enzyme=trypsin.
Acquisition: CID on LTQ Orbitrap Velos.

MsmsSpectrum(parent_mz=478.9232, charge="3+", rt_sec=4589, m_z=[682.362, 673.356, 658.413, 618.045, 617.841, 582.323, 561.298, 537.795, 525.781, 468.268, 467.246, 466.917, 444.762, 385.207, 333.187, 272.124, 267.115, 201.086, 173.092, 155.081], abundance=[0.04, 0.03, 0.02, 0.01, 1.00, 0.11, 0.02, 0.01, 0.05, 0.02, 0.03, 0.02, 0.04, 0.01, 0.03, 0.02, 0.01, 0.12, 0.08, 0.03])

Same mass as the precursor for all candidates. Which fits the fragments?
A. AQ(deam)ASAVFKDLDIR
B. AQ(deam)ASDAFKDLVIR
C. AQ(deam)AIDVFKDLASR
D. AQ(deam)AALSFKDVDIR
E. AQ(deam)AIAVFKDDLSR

Option C, AQ(deam)AIDVFKDLASR.

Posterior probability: 0.99
What each peak is: 617.841 y11++, 201.086 b2, 582.323 y10++, 173.092 a2, 525.781 y9++, 682.362 y12++, 333.187 y3, 673.356 y12-H2O++, 272.124 b3, 561.298 y5, 468.268 y8++, 385.207 b4